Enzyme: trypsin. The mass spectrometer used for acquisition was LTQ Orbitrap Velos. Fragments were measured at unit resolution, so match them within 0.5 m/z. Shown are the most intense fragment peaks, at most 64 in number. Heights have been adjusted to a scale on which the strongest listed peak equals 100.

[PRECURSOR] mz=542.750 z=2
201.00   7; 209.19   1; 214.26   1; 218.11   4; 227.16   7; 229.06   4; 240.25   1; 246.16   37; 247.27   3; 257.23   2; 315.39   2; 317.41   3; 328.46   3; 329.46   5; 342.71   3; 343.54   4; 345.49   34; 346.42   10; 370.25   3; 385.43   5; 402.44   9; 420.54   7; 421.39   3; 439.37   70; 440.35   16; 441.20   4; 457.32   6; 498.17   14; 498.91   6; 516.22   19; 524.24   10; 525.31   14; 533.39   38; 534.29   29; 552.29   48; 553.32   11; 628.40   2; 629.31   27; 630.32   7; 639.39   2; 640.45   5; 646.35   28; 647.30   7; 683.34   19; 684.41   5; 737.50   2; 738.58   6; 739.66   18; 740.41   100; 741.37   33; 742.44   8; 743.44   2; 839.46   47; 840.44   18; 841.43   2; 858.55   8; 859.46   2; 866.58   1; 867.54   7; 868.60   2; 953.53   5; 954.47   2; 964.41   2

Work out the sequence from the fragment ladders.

In neutral form, the 2+ precursor at m/z 542.750 has a mass of 1083.485 Da.

The y-ion series, read from the C-terminus, with a start of 19.018 (water plus a proton):
y2 227.16: +208.14 = a gap that may be A + H (this step gives no order)
y4 439.37: +212.21 = a gap that may be D + P, or L/I + V (this step gives no order)
y5 552.29: +112.92 = L/I
y6 683.34: +131.05 = M
y7 740.41: +57.07 = G
y8 839.46: +99.05 = V
y9 953.53: +114.07 = N
Gap between the last y ion and the whole peptide (MH+): 130.96 = M

b series from the N-terminal end, starting value H+ (1.007):
b2 246.16: +245.15 = a gap that may be M + N (this step gives no order)
b ion 402.44: +156.28 = a gap that may be R, or G + V (this step gives no order)
b ion 646.35: +243.91 = a gap that may be D + E, or F + P, or L/I + M, or M(+15.99) + P (this step gives no order)
b ion 743.44: +97.09 = P
b ion 858.55: +115.11 = D
Difference between MH+ less water and the last b ion: 207.93 = a gap that may be A + H (this step gives no order)

Partial sequence: MNVGMLPD[gap 208.14]. Read L as L or I.

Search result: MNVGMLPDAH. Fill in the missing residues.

Gap 208.14 -> AH (208.096)
Peptide mass: 1083.484 Da (calculated).

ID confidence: 99%
Fragment annotation:
y(2)-H2O: 209.19
a(2): 218.11
y(2): 227.16
b(2)-NH3: 229.06
b(2): 246.16
b(4): 402.44
y(4): 439.37
y(4) M+1: 440.35
b(5)-NH3: 516.22
y(5): 552.29
y(5) M+1: 553.32
b(6)-H2O: 628.40
b(6)-NH3: 629.31
b(6)-NH3 M+1: 630.32
b(6): 646.35
b(6) M+1: 647.30
y(6): 683.34
y(6) M+1: 684.41
y(7): 740.41
y(7) M+1: 741.37
b(7): 743.44
y(8): 839.46
b(8): 858.55
b(8) M+1: 859.46
y(9): 953.53
y(9) M+1: 954.47